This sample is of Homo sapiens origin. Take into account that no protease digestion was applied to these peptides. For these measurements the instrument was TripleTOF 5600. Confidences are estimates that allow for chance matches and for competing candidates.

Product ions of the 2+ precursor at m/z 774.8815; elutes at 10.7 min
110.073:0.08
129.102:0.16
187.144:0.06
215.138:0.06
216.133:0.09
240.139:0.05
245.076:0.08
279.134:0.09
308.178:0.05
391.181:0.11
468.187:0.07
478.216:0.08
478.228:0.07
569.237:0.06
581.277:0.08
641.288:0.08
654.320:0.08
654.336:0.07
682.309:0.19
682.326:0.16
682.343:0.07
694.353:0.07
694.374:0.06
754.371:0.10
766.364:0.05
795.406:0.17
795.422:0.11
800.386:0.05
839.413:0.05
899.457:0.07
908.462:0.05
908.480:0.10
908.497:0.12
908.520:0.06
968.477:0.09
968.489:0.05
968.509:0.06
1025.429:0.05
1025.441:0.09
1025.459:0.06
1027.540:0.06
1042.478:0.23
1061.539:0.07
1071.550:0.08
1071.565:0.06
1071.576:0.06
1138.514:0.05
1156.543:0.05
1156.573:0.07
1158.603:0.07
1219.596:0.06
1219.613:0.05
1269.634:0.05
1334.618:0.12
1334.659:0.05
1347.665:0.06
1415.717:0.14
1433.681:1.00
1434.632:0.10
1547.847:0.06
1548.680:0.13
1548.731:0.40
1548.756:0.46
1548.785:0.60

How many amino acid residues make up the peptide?
14 amino acid residues.

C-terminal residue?
Residue: aspartate (D).

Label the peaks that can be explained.
391.181 → y3
478.216 → y4
641.288 → y5
754.371 → y6
1061.539 → y9
1219.596 → y11
1334.618 → y12
215.138 → b2
682.309 → b7
795.406 → b8
908.480 → b9
1071.550 → b10
1415.717 → b13
245.076 → y2-H2O
1269.634 → b12-NH3
187.144 → a2
654.320 → a7
766.364 → prec-NH3^2
1548.756 → prec
110.073 → immonium H

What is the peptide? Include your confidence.
ITDSAGHILYSKED
Estimated confidence: 0.99

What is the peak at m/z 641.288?
That's y5 at m/z 641.288, in other words the last 5 residues (YSKED), charge 1+.

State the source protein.
Transmembrane emp24 domain-containing protein 10 (TMED10, P49755), residues 76 to 89.